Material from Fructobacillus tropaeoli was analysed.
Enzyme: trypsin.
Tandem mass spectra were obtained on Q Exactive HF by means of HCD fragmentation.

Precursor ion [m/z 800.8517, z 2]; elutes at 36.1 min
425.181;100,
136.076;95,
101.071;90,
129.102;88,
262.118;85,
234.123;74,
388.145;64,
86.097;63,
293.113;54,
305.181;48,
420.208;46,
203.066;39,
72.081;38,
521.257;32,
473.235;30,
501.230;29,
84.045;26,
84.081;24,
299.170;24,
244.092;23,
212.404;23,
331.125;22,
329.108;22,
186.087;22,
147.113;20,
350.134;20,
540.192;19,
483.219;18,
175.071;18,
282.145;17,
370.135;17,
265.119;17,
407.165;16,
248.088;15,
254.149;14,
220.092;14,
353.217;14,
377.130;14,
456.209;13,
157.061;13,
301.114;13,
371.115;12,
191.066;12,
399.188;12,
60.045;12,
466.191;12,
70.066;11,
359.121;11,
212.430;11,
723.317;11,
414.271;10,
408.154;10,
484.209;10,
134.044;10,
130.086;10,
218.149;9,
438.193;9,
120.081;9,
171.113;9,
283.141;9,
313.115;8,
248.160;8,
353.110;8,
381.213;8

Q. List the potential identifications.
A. {"SDQGLVDYSDTN[+0.9840]GTK": "firm, 99%"}

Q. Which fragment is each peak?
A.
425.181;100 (none),
136.076;95 (immonium Y),
101.071;90 (immonium Q),
129.102;88 (y1-H2O),
262.118;85 (none),
234.123;74 (none),
388.145;64 (b4),
86.097;63 (immonium L/I),
293.113;54 (none),
305.181;48 (y3),
420.208;46 (y4),
203.066;39 (b2),
72.081;38 (immonium V),
521.257;32 (y5),
473.235;30 (a5),
501.230;29 (b5),
84.045;26 (immonium Q-NH3),
84.081;24 (immonium K-NH3),
299.170;24 (QGL internal),
244.092;23 (none),
212.404;23 (none),
331.125;22 (b3),
329.108;22 (none),
186.087;22 (none),
147.113;20 (y1),
350.134;20 (none),
540.192;19 (none),
483.219;18 (b5-H2O),
175.071;18 (a2),
282.145;17 (none),
370.135;17 (b4-H2O),
265.119;17 (none),
407.165;16 (none),
248.088;15 (none),
254.149;14 (none),
220.092;14 (none),
353.217;14 (none),
377.130;14 (none),
456.209;13 (none),
157.061;13 (none),
301.114;13 (DQG internal),
371.115;12 (b4-NH3),
191.066;12 (none),
399.188;12 (none),
60.045;12 (a1),
466.191;12 (none),
70.066;11 (none),
359.121;11 (none),
212.430;11 (none),
723.317;11 (y7),
414.271;10 (none),
408.154;10 (none),
484.209;10 (none),
134.044;10 (none),
130.086;10 (y1-NH3),
218.149;9 (none),
438.193;9 (none),
120.081;9 (none),
171.113;9 (none),
283.141;9 (none),
313.115;8 (b3-H2O),
248.160;8 (y2),
353.110;8 (none),
381.213;8 (none)